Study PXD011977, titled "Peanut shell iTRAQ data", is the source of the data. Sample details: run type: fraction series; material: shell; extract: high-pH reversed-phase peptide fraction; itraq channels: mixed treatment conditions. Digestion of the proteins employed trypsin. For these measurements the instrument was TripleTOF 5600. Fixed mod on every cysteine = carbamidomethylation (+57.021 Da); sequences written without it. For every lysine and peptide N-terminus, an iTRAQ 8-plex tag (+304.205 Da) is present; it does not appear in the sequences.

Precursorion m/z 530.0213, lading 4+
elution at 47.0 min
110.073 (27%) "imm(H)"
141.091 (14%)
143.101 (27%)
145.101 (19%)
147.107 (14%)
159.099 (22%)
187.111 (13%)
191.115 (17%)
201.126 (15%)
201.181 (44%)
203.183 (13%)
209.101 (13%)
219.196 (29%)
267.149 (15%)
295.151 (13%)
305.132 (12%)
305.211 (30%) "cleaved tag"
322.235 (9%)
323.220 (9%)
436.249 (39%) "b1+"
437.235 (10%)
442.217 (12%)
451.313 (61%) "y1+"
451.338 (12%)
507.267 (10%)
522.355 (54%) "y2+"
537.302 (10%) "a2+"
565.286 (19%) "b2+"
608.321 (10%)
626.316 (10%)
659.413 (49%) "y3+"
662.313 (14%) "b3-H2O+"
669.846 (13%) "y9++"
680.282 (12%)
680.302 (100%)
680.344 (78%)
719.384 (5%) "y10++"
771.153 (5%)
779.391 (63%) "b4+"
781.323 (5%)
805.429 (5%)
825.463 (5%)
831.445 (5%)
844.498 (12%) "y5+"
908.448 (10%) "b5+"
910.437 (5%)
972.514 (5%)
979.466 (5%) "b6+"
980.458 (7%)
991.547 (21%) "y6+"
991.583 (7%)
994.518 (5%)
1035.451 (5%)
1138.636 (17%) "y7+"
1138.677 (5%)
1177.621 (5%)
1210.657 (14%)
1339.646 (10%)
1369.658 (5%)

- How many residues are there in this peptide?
  Length: 13 residues.

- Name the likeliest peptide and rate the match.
  MEDVEAFFGQHAK - 0.99

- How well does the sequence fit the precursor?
  m/z (calc) = 530.0291; error = -14.7 ppm.

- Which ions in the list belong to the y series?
  y1, y2, y3, y5, y6, y7, y9 and y10.

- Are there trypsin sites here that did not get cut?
  No missed sites.

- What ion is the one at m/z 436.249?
  The ion at m/z 436.249 is b1+, corresponding to the first residue (M), charge 1+.